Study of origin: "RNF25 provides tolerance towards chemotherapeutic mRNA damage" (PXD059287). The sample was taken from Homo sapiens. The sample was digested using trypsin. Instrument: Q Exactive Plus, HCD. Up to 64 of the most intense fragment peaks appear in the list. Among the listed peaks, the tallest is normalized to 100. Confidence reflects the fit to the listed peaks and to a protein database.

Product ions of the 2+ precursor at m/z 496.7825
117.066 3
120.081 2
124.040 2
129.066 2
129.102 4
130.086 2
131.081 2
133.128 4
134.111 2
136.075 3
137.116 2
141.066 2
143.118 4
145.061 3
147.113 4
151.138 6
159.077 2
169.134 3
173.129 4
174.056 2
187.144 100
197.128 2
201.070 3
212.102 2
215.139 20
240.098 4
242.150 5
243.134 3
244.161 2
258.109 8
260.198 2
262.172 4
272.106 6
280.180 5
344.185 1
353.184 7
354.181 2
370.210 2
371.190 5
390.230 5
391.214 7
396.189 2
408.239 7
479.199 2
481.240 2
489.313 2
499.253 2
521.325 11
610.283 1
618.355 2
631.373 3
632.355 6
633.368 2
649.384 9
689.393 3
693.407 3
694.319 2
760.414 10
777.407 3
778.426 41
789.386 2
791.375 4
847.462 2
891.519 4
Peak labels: 151.138 (y1 +K(+4)) | 280.180 (y2 +E) | 408.239 (y3 +Q) | 521.325 (y4 +L) | 649.384 (y5 +Q) | 778.426 (y6 +E) | 891.519 (y7 +L) | 215.139 (b2 +TL) | 344.185 (b3 +E) | 133.128 (y1-H2O) | 134.111 (y1-NH3) | 262.172 (y2-H2O) | 390.230 (y3-H2O) | 391.214 (y3-NH3) | 631.373 (y5-H2O) | 632.355 (y5-NH3) | 760.414 (y6-H2O) | 197.128 (b2-H2O) | 187.144 (a2) | 240.098 (internal EQ-H2O) | 242.150 (internal QL) | 243.134 (internal LE) | 258.109 (internal EQ) | 370.210 (internal QLQ) | 499.253 (internal EQLQ)
Proposed sequence: TLEQLQEK(+4) 99%
Modifications: a SILAC label on K8 | Calculated mass: 991.5488 Da | Mass error: +1.7 ppm | Matched intensity: 73% | Source protein: Peregrin (BRPF1, P55201) | Residues: 640-647 | Taxon: Homo sapiens | Order not fixed by the main ion series: none